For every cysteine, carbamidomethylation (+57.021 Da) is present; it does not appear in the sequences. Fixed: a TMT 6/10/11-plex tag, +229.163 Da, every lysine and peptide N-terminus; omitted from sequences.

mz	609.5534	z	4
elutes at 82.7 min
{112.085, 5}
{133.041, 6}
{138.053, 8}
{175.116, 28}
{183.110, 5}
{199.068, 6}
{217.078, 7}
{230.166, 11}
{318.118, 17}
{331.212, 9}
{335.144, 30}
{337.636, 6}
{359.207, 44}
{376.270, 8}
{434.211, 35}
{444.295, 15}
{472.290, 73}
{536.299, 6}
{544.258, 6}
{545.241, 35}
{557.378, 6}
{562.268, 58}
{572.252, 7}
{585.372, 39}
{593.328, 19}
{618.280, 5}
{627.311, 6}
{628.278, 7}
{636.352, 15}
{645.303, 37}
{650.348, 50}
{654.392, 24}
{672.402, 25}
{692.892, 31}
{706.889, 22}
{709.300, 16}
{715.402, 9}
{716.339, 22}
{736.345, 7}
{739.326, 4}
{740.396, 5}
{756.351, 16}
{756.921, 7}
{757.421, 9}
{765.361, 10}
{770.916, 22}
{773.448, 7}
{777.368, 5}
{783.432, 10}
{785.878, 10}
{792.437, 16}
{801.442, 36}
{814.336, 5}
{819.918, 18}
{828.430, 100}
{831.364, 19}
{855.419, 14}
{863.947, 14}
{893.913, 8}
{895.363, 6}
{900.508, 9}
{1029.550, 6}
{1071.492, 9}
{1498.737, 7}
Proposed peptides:
  EILSEVERNLQDAM[Oxidation]QVCR [firm, 99%]
Mods: oxidation on M14
Molecular formula: C97[13C]4H172N29[15N]O35S2
Theoretical neutral mass: 2434.2147 Da
Precursor error: -12.4 ppm
From protein: T-complex protein 1 subunit gamma (Cct3, P80318)
Species: Mus musculus
Stretches of unproven order: none
Ion assignments: {"175.116": "y1", "335.144": "y2", "434.211": "y3", "562.268": "y4", "709.300": "y5", "895.363": "y7", "359.207": "b1", "472.290": "b2", "585.372": "b3", "672.402": "b4", "801.442": "b5", "900.508": "b6", "1029.550": "b7", "593.328": "b8++", "650.348": "b9++", "706.889": "b10++", "770.916": "b11++", "828.430": "b12++", "863.947": "b13++", "318.118": "y2-NH3", "544.258": "y4-H2O", "545.241": "y4-NH3", "645.303": "y5-CH4SO", "716.339": "y6-CH4SO", "831.364": "y7-CH4SO", "654.392": "b4-H2O", "783.432": "b5-H2O", "819.918": "b12-NH3++", "331.212": "a1", "444.295": "a2", "557.378": "a3", "773.448": "a5", "199.068": "int SE-H2O", "217.078": "int SE", "112.085": "imm(R-NH3)", "133.041": "imm(C(cam))", "230.166": "whole tag"}

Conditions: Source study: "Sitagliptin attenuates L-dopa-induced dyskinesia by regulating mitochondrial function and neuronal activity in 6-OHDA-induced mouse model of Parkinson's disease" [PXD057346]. The sample originates from Mus musculus. The sample: run type: fraction series; material: striatum; mixed conditions: vehicle + L-dopa and sitagliptin + L-dopa; fraction: fraction 01. The proteins underwent trypsin digestion. These are HCD spectra acquired on Orbitrap Exploris 240.